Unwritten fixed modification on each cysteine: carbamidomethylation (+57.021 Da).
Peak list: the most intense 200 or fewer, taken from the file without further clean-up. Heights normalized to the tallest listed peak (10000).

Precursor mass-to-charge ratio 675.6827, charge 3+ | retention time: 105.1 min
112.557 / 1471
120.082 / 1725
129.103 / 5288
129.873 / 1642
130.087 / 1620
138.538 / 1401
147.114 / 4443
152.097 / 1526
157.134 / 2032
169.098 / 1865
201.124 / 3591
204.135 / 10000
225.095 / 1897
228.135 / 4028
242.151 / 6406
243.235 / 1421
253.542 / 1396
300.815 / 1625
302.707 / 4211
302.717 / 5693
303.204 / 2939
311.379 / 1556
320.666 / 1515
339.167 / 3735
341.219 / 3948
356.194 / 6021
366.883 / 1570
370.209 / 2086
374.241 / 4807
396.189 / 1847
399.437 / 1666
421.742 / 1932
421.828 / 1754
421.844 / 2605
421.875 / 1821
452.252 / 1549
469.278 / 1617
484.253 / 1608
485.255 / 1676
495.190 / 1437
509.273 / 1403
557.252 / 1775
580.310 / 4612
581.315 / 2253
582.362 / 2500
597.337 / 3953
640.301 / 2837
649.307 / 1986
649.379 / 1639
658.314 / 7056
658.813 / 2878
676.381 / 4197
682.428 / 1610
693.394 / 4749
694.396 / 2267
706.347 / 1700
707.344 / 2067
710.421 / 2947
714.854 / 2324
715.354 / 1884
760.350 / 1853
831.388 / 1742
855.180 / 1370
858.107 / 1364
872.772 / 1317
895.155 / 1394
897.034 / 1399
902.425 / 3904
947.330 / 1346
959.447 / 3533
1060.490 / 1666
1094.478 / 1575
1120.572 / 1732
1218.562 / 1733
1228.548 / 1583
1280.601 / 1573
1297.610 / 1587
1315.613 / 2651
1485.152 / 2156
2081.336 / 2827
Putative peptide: QLVQQLEARMEFAWIY [0.90]
Calculated monoisotopic mass: 2024.0190 Da
Precursor error: +3.6 ppm
Intensity explained: 33%
Bonds covered: 5 of 15
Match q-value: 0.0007
Protein: Protein PAT1 homolog 2 (PATL2, C9JE40)
Location: 528-543
Observed mass: 2024.026 Da
Matched peaks: 120.082 [immonium F], 242.151 [b2], 341.219 [b3], 356.194 [internal VQQ], 370.209 [internal QQL], 452.252 [b4-NH3], 469.278 [b4], 580.310 [b5-NH3], 581.315 [b5-NH3+i], 597.337 [b5], 649.307 [y10-H2O^2], 658.314 [y10^2], 658.813 [y10^2+i], 682.428 [a6], 693.394 [b6-NH3], 694.396 [b6-NH3+i], 706.347 [y11-NH3^2], 710.421 [b6], 714.854 [y11^2], 715.354 [y11^2+i], 1297.610 [y10-H2O], 1315.613 [y10]

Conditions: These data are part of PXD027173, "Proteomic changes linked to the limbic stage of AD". The sample is from Homo sapiens. Conditions of this sample: material: brain tissue, perirhinal cortex; clinical group: Alzheimer's disease (Braak stage III-IV); extract: Fe(III)-IMAC phosphopeptide enrichment. Protease for the digest: trypsin. Acquisition: HCD on Q Exactive HF.